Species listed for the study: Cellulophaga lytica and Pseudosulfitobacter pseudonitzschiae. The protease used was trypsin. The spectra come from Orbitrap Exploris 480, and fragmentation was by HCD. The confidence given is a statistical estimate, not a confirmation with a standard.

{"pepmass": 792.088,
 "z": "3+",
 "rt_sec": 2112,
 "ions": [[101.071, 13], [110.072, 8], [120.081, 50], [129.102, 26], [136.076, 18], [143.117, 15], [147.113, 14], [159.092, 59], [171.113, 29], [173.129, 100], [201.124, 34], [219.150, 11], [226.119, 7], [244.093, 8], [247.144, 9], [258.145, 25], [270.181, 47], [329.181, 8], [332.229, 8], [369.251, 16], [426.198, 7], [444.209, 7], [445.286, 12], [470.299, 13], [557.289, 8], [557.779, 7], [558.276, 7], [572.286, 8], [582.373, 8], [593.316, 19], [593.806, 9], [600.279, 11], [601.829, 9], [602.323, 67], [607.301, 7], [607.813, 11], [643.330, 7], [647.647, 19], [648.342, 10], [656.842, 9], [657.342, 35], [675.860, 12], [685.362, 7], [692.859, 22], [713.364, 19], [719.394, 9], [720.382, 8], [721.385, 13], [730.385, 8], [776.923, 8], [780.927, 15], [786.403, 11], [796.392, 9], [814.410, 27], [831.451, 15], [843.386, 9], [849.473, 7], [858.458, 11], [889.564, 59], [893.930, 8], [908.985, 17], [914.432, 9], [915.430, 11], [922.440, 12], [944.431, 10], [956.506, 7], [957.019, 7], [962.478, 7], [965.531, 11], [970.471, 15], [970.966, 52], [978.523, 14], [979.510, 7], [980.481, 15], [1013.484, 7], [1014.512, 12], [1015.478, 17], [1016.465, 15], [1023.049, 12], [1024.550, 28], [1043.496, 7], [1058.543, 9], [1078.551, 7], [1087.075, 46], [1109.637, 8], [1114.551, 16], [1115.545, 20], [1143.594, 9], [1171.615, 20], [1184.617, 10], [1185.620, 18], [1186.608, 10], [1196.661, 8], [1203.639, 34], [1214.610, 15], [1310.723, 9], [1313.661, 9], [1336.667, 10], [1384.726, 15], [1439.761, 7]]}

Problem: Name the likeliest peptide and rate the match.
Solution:
* VSFEHLTPLFPQEKFNLAEK 0.99

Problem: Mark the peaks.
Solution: y(1) (147.113) | y(6) (721.385) | y(7) (849.473) | y(8) (978.523) | y(10) (1203.639) | y(10)++ (602.323) | y(11)++ (675.860) | y(13)++ (780.927) | y(14)++ (831.451) | b(5) (600.279) | b(6) (713.364) | b(7) (814.410) | b(9) (1024.550) | b(10) (1171.615) | y(1)-H2O (129.102) | y(2)-H2O (258.145) | y(3)-H2O (329.181) | y(5)-NH3 (557.289) | y(10)-H2O (1185.620) | y(10)-NH3 (1186.608) | y(10)-H2O++ (593.316) | y(10)-NH3++ (593.806) | b(7)-H2O (796.392) | a(5) (572.286) | precursor-NH3+++ (786.403) | immonium Q (101.071) | immonium H (110.072) | immonium F (120.081)